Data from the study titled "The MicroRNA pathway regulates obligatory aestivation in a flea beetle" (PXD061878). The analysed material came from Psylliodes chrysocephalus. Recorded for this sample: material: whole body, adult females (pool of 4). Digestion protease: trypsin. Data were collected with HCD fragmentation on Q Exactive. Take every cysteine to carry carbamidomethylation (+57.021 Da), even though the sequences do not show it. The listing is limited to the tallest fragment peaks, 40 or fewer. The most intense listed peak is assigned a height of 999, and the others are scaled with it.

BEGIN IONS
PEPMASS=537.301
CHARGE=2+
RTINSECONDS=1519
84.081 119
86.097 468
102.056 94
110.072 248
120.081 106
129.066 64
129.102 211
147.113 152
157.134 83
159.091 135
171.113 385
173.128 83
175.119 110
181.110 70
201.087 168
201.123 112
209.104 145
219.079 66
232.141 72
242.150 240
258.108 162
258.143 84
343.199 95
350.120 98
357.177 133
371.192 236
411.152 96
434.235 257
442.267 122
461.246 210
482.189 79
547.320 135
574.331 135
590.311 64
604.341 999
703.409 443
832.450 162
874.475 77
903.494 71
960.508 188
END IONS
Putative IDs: {"LGAEVGISTAR": "99%"}
Monoisotopic mass: 1072.5877 Da
Intensity explained: 67%
Protein match: Uncharacterized protein (PSYICH_LOCUS665, A0A9P0CKB1)
Species: Psylliodes chrysocephalus
Observed mass: 1072.587 Da
Termini: one end was not made by the enzyme
Residues whose order the peaks leave open: S8-A10
Ion assignments:
y6+ 604.34
L/I immonium 86.10
y7+ 703.41
b2+ 171.11
y4+ 434.24
b3+ 242.15
b4+ 371.19
y10+ 960.51
AE internal 201.09
y8+ 832.45
GAE internal 258.11
y5+ 547.32
GAEV internal 357.18
IS internal 201.12
y1+ 175.12
a4+ 343.20
E immonium 102.06
GIS internal 258.14
IS-CO internal 173.13
y9+ 903.49
GA internal 129.07